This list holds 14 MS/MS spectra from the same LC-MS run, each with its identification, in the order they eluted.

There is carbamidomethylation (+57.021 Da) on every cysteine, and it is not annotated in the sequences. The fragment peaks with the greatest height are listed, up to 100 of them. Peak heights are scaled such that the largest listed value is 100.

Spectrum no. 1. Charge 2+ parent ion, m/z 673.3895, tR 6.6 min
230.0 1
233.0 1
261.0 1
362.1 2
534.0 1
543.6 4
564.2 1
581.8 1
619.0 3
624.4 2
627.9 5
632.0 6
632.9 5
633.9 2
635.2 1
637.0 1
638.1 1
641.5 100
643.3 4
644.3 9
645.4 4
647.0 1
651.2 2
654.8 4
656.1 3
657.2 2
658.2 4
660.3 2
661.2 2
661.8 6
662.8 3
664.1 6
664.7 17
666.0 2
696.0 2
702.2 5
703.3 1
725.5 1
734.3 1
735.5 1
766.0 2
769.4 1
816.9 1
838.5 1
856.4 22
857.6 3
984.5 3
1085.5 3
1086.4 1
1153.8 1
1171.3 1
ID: M[Oxidation]ITKPDKNKVR
Probability correct: 99%
Protein match: Large ribosomal subunit protein uL18 (rplR, A0A2T5IP88)
Species: Trichococcus patagoniensis
Fragment annotation: 644.3 [y5]; 856.4 [y7]; 984.5 [y8]; 1085.5 [y9]; 362.1 [b3]; 702.2 [b6]; 645.4 [y5+i]; 703.3 [b6+i]; 1086.4 [y9+i]

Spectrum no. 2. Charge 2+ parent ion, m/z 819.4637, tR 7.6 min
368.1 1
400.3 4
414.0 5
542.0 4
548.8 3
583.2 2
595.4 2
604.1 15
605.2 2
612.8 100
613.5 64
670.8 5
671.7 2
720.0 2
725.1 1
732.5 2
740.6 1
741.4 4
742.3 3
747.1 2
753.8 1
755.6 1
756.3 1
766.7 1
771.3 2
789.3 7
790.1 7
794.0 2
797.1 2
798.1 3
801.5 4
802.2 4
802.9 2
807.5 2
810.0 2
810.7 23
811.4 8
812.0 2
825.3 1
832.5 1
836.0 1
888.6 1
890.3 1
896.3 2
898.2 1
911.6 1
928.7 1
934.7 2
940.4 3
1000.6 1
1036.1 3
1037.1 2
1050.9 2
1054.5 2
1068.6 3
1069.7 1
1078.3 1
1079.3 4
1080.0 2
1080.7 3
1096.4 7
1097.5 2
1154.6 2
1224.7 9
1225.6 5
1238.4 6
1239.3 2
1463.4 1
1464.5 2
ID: KAVDKPAGEVSRPQR
Probability correct: 99%
Protein match: S1 RNA binding domain protein (C8U37_10341, A0A2T5IPA4)
Species: Trichococcus patagoniensis
Fragment annotation: 400.3 [y3]; 1096.4 [y10]; 548.8 [y10²⁺]; 1224.7 [y11]; 612.8 [y11²⁺]; 414.0 [b4]; 542.0 [b5]; 1238.4 [b12]; 1079.3 [y10-NH3]; 604.1 [y11-H2O²⁺ or y11-NH3²⁺]; 1097.5 [y10+i]; 1225.6 [y11+i]; 1239.3 [b12+i]

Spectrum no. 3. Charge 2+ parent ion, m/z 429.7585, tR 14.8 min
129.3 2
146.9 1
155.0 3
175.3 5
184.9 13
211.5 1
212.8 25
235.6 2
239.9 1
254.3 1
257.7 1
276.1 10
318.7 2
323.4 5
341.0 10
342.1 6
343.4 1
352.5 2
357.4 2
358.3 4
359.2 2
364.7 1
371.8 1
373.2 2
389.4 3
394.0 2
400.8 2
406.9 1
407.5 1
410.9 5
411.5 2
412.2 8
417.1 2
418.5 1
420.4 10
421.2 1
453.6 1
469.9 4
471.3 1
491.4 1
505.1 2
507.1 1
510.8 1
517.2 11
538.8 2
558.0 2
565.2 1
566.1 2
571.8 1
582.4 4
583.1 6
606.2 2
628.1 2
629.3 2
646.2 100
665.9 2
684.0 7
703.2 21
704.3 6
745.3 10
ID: IVEQITR
Probability correct: 99%
Protein match: 5'-methylthioadenosine/S-adenosylhomocysteine nucleosidase (mtnN, A0A2T5IR48)
Species: Trichococcus patagoniensis
Fragment annotation: 276.1 [y2]; 389.4 [y3]; 517.2 [y4]; 646.2 [y5]; 745.3 [y6]; 212.8 [b2]; 583.1 [b5]; 184.9 [a2]; 420.4 [p-H2O²⁺]

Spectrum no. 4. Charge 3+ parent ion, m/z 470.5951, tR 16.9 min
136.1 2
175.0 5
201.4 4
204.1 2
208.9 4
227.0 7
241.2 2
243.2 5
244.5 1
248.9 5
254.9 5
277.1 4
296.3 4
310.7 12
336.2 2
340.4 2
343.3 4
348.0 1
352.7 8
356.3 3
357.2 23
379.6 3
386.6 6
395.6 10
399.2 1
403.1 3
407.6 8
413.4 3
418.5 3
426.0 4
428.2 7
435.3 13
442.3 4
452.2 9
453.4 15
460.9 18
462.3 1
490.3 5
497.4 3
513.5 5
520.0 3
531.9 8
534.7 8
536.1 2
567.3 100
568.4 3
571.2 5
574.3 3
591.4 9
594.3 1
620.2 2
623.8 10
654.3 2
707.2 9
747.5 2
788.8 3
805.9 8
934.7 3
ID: YIAKNLSEASVSK
Probability correct: 95%
Protein match: Small ribosomal subunit protein uS3 (rpsC, A0A2T5IP89)
Species: Trichococcus patagoniensis
Fragment annotation: 620.2 [y6]; 310.7 [y6²⁺]; 707.2 [y7]; 531.9 [y10²⁺]; 567.3 [y11²⁺]; 277.1 [b2]; 395.6 [b7²⁺]

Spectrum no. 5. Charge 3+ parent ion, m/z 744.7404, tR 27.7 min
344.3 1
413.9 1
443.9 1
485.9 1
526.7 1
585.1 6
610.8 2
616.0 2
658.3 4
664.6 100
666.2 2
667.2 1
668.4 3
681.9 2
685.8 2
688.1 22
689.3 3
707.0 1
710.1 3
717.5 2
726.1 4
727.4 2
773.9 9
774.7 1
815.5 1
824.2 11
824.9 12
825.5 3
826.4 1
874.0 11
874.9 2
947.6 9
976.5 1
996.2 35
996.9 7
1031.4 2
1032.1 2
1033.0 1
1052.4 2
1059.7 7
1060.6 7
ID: IGAPFVTGASVEGTVEKQGKEK
Probability correct: 90%
Protein match: Large ribosomal subunit protein bL21 (rplU, A0A2T5IR67)
Species: Trichococcus patagoniensis
Fragment annotation: 717.5 [y6]; 710.1 [y13²⁺]; 773.9 [y15²⁺]; 824.9 [y16²⁺]; 874.0 [y17²⁺]; 947.6 [y18²⁺]; 996.2 [y19²⁺]; 664.6 [y19³⁺]; 1031.4 [y20²⁺]; 688.1 [y20³⁺]; 668.4 [b7-H2O]

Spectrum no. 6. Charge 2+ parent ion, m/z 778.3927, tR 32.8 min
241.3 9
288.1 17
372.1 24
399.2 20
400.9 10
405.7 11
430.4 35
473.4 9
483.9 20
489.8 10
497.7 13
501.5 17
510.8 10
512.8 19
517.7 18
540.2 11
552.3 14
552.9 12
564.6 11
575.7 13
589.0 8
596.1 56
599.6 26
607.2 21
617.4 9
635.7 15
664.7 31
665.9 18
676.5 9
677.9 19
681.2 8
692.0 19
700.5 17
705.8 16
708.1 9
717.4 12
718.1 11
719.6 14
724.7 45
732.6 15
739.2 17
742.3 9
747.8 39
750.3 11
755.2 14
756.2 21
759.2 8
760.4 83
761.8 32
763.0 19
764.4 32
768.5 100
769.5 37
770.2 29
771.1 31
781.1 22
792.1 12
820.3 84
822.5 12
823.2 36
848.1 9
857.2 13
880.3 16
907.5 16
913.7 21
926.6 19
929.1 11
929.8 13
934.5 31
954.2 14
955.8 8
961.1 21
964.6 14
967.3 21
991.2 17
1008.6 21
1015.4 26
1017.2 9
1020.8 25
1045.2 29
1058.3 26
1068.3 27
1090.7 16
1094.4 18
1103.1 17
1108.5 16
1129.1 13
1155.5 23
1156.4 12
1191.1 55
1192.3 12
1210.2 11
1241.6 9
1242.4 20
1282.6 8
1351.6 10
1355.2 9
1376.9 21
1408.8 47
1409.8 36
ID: GELTSTFNEM[Oxidation]IGIK
Probability correct: 90%
Protein match: Large ribosomal subunit protein uL6 (rplF, A0A2T5IP81)
Species: Trichococcus patagoniensis
Fragment annotation: 430.4 [y4]; 820.3 [y7]; 967.3 [y8]; 1068.3 [y9]; 1155.5 [y10]; 1108.5 [b10-H2O]; 1156.4 [y10+i]

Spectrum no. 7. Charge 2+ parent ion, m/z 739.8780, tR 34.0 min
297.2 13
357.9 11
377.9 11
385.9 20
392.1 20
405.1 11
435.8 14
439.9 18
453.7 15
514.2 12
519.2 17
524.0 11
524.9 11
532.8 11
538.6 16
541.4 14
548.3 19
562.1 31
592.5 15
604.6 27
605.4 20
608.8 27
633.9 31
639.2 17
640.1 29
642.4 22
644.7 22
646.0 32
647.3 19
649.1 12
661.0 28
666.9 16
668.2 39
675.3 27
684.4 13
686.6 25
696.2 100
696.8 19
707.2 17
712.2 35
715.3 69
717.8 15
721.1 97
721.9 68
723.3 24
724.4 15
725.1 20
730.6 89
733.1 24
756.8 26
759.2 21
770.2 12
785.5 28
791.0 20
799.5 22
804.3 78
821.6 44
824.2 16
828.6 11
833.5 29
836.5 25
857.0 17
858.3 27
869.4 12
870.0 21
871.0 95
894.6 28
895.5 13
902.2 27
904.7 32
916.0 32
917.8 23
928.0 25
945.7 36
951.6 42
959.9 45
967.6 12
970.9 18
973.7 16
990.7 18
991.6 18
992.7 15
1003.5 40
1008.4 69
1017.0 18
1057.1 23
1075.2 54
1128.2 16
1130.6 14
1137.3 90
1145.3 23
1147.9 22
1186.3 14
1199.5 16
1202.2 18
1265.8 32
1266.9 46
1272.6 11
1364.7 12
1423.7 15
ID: VLEEGFASLEADAK
Probability correct: 99%
Protein match: L-lactate dehydrogenase (ldh, A0A2T5IPC0)
Species: Trichococcus patagoniensis
Fragment annotation: 646.0 [y6]; 733.1 [y7]; 804.3 [y8]; 951.6 [y9]; 1008.4 [y10]; 1137.3 [y11]; 633.9 [y12²⁺]; 675.3 [b6]; 833.5 [b8]; 1075.2 [b10]; 730.6 [p-H2O²⁺]

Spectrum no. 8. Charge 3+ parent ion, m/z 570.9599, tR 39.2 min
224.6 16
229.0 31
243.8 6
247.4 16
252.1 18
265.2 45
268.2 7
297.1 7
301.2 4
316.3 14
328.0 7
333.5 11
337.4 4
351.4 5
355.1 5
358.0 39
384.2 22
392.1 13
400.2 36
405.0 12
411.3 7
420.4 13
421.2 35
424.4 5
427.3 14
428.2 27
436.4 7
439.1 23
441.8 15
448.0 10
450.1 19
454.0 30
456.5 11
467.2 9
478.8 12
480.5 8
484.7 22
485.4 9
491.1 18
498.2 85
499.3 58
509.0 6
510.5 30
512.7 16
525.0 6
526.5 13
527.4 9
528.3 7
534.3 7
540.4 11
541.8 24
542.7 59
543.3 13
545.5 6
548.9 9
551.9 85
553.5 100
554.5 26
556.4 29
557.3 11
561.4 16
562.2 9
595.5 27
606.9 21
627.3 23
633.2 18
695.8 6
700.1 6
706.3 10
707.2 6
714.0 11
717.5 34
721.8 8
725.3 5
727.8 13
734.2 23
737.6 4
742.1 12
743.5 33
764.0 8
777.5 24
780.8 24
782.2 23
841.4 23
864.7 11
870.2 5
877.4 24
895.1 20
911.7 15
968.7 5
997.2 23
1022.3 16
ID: ALVNNMVVGVSEGFM[Oxidation]K
Probability correct: 90%
Protein match: Large ribosomal subunit protein uL6 (rplF, A0A2T5IP81)
Species: Trichococcus patagoniensis
Fragment annotation: 498.2 [y4]; 627.3 [y5]; 358.0 [y6²⁺]; 870.2 [y8]; 485.4 [y9²⁺]; 764.0 [y14²⁺]; 841.4 [b8]; 421.2 [b8²⁺]; 450.1 [b9²⁺]; 542.7 [b11²⁺]; 725.3 [b7-NH3]

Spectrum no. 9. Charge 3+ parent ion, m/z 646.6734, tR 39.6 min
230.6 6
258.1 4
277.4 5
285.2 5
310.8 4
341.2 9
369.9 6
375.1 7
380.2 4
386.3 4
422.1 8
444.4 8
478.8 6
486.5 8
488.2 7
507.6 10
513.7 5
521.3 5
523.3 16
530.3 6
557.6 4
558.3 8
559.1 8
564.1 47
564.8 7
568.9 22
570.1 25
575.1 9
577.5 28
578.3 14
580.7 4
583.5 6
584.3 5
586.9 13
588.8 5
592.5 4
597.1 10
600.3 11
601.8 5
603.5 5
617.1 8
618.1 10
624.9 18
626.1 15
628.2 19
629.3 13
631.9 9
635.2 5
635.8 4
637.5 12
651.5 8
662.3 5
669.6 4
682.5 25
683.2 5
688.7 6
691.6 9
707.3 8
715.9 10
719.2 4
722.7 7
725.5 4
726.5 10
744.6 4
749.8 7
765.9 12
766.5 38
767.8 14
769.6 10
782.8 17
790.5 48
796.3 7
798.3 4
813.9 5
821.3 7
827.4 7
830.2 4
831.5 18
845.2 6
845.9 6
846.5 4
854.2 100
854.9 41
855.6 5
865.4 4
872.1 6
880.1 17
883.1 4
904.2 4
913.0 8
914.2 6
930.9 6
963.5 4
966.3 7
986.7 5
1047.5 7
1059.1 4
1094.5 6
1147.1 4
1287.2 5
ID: TEQSEIRQSIDYLVTR
Probability correct: 99%
Protein match: Uncharacterized protein (C8U37_10951, A0A2T5IKD3)
Species: Trichococcus patagoniensis
Fragment annotation: 375.1 [y3]; 651.5 [y5]; 766.5 [y6]; 1094.5 [y9]; 682.5 [y11²⁺]; 790.5 [y13²⁺]; 854.2 [y14²⁺]; 570.1 [y14³⁺]; 575.1 [b5]; 530.3 [b9²⁺]; 586.9 [b10²⁺]; 782.8 [b13²⁺]; 258.1 [y2-H2O]; 564.1 [y14-H2O³⁺]; 341.2 [b3-H2O]

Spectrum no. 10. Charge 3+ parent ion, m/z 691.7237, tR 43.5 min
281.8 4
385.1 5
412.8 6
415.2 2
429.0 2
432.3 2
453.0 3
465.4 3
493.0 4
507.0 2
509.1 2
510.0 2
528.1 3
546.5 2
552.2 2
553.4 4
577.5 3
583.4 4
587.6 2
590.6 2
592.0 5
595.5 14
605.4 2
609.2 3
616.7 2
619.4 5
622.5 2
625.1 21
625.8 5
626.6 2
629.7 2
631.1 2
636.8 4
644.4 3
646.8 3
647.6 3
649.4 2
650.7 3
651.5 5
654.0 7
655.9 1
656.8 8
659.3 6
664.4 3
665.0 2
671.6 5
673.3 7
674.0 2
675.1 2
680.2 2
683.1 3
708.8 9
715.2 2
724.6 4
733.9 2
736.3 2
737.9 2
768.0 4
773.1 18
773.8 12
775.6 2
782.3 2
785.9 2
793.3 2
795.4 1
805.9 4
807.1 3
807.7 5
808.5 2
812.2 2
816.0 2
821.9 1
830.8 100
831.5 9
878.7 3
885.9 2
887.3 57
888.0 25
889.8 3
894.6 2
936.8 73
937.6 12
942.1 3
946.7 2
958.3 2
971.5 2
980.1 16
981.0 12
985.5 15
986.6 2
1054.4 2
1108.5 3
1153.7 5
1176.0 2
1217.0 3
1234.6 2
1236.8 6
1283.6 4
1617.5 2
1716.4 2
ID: LSVIDEVQSTTTHFVLKR
Probability correct: 99%
Protein match: AsnC family transcriptional regulator (C8U37_103101, A0A2T5IPG7)
Species: Trichococcus patagoniensis
Fragment annotation: 595.5 [y10²⁺]; 659.3 [y11²⁺]; 708.8 [y12²⁺]; 773.1 [y13²⁺]; 830.8 [y14²⁺]; 887.3 [y15²⁺]; 936.8 [y16²⁺]; 625.1 [y16³⁺]; 971.5 [b9]; 644.4 [y5-H2O]

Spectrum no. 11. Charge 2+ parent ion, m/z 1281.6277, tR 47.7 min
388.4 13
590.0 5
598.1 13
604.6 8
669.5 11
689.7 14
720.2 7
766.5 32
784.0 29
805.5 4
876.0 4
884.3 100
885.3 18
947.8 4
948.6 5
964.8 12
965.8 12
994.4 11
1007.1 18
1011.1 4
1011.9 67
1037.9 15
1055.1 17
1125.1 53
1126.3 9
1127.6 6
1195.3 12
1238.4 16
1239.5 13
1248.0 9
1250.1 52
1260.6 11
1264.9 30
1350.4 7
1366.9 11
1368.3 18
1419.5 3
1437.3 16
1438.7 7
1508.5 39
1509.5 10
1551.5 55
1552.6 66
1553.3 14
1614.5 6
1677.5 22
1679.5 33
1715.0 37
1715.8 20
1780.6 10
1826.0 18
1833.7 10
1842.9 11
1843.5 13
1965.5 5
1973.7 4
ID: AGLFLAM[Oxidation]QYPSEIAGITNAEFM[Oxidation]R
Probability correct: 90%
Protein match: Iron-regulated ABC transporter ATPase subunit SufC (C8U37_1126, A0A2T5IIU6)
Species: Trichococcus patagoniensis
Fragment annotation: 598.1 [y4]; 884.3 [y7]; 1125.1 [y10]; 1238.4 [y11]; 1551.5 [y14]; 1715.0 [y15]; 1842.9 [y16]; 720.2 [b7]; 1011.1 [b9]; 1195.3 [b11]; 1508.5 [b14]; 1350.4 [y12-NH3]; 994.4 [b9-NH3]; 1419.5 [b13-H2O]; 1437.3 [b13 or y13-NH3]; 885.3 [y7+i]; 1126.3 [y10+i]; 1239.5 [y11+i]; 1509.5 [b14+i]; 1552.6 [y14+i]

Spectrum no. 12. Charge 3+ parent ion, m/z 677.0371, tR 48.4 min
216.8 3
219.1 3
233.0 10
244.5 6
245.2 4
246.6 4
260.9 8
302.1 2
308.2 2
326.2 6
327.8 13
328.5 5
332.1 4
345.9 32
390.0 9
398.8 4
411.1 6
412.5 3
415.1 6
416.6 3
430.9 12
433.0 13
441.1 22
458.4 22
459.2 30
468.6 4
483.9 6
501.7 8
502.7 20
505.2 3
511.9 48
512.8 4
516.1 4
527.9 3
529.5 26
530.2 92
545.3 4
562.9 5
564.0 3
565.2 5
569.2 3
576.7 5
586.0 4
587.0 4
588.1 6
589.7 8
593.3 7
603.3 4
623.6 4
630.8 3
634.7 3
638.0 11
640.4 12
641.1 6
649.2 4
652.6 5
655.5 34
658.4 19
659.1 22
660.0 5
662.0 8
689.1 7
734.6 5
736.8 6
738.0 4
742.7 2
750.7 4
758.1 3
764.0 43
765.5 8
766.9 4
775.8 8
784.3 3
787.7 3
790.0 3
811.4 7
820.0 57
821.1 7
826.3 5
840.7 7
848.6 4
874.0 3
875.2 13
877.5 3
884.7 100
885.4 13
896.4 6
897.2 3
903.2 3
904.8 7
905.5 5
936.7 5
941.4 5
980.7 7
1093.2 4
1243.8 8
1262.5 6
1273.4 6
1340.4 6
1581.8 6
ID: M[Oxidation]IEIWPAIDLIDNKSVR
Probability correct: 99%
Protein match: 1-(5-phosphoribosyl)-5-[(5-phosphoribosylamino)methylideneamino] imidazole-4-carboxamide isomerase (hisA, A0A2T5IDA0)
Species: Trichococcus patagoniensis
Fragment annotation: 603.3 [y5]; 530.2 [y9²⁺]; 587.0 [y10²⁺]; 1243.8 [y11]; 764.0 [y13²⁺]; 820.0 [y14²⁺]; 884.7 [y15²⁺]; 260.9 [b2]; 390.0 [b3]; 662.0 [y12-H2O²⁺]; 233.0 [a2]

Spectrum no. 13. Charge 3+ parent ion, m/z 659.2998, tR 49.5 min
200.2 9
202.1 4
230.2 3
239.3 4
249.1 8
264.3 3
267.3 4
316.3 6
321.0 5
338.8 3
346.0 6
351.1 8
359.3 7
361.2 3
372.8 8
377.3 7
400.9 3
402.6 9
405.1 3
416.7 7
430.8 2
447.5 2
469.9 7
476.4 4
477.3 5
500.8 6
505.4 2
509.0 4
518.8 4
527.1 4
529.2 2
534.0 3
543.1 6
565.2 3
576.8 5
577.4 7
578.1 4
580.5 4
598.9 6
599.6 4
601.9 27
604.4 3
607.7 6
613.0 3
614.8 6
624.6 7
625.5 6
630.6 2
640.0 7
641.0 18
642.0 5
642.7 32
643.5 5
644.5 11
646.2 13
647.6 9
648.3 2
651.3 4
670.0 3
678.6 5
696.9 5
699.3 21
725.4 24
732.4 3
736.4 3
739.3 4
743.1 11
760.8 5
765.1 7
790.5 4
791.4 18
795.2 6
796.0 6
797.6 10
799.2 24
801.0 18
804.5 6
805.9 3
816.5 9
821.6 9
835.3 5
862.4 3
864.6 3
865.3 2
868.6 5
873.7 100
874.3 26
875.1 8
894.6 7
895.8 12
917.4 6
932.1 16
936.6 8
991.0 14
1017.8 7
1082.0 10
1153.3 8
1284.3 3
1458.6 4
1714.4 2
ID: NDFDSLMSGFLKDSEDR
Probability correct: 99%
Protein match: S1 RNA binding domain protein (C8U37_10341, A0A2T5IPA4)
Species: Trichococcus patagoniensis
Fragment annotation: 862.4 [y7]; 505.4 [y8²⁺]; 642.7 [y11²⁺]; 699.3 [y12²⁺]; 743.1 [y13²⁺]; 873.7 [y15²⁺]; 230.2 [b2]; 377.3 [b3]; 732.4 [y6-NH3]; 791.4 [y14-H2O²⁺]; 202.1 [a2]

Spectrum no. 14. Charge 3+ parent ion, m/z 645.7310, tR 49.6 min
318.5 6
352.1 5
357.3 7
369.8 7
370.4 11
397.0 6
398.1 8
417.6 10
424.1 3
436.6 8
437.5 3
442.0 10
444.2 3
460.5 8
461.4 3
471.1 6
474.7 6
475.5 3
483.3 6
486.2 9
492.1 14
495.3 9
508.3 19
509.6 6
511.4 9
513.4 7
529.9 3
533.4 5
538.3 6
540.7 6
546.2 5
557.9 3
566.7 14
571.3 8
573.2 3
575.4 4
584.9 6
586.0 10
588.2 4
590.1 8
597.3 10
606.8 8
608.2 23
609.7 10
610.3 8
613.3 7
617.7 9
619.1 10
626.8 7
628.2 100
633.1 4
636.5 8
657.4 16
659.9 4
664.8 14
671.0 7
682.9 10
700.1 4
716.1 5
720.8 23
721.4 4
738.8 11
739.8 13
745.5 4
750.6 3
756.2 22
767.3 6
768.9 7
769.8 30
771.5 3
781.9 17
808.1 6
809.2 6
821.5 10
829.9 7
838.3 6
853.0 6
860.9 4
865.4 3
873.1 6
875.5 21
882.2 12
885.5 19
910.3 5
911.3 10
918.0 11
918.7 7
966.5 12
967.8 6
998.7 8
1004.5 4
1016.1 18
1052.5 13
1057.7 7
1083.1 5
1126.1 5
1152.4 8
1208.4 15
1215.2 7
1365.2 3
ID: LANVPILPVVYQGPLTLK
Probability correct: 99%
Protein match: 1-acyl-sn-glycerol-3-phosphate acyltransferase (C8U37_10917, A0A2T5IKB8)
Species: Trichococcus patagoniensis
Fragment annotation: 571.3 [y5]; 628.2 [y6]; 756.2 [y7]; 664.8 [y12²⁺]; 720.8 [y13²⁺]; 769.8 [y14²⁺]; 911.3 [y17²⁺]; 398.1 [b4]; 495.3 [b5]; 608.2 [b6]; 721.4 [b7]; 682.9 [b13²⁺]; 590.1 [b11²⁺ or b6-H2O]

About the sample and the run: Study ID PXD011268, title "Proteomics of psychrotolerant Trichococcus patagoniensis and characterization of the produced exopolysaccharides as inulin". Source species: Trichococcus patagoniensis. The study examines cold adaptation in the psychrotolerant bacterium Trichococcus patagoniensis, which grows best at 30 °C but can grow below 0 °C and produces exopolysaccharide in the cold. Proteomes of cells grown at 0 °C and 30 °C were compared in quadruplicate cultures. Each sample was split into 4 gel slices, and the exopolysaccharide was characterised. Recorded for this sample: strain: DSM 18806T; material: cells; treatment: growth at 0 °C; extract: French press lysate, in-gel tryptic digest; fraction: gel slice d. Enzyme used for proteolysis: trypsin. How were the spectra acquired? On LTQ Orbitrap, using CID. MS2 resolution: low (0.5 m/z tolerance).